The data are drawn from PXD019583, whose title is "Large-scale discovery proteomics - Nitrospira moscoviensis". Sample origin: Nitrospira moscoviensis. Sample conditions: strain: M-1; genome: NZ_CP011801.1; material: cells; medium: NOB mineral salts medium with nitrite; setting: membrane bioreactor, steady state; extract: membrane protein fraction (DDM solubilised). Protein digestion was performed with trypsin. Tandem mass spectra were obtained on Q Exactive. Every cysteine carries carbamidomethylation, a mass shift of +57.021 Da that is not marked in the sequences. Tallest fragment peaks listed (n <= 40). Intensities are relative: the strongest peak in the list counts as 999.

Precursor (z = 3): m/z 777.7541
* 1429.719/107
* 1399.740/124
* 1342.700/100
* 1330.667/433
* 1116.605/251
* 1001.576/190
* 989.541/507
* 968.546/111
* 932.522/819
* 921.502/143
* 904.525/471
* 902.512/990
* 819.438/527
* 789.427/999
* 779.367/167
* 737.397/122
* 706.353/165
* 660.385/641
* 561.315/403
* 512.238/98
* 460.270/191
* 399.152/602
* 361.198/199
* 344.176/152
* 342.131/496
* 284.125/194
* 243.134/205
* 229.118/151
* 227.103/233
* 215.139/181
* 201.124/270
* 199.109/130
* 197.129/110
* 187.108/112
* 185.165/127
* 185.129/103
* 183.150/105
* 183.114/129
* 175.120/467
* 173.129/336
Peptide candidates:
1. SISRDFLLGPEDVIEVTVWR, confident
PTMs: none | Monoisotopic mass: 2330.2270 Da | Share of listed intensity explained: 88% | Bonds covered: 14 of 19 | Taxon: Nitrospira moscoviensis | Observed mass: 2330.240 Da
Peak identities: 173.129 -> a2; 175.120 -> y1; 183.114 -> b2-H2O; 199.109 -> internal-PE-CO; 201.124 -> b2; 215.139 -> internal-IE-CO; 227.103 -> internal-PE; 229.118 -> internal-EV; 243.134 -> internal-IE; 284.125 -> internal-GPE; 342.131 -> internal-PED; 344.176 -> y2-NH3; 361.198 -> y2; 399.152 -> internal-GPED; 460.270 -> y3; 561.315 -> y4; 660.385 -> y5; 706.353 -> b6; 789.427 -> y6; 819.438 -> b7; 902.512 -> y7; 904.525 -> a8; 932.522 -> b8; 989.541 -> b9; 1001.576 -> y8; 1116.605 -> y9; 1330.667 -> b12; 1342.700 -> y11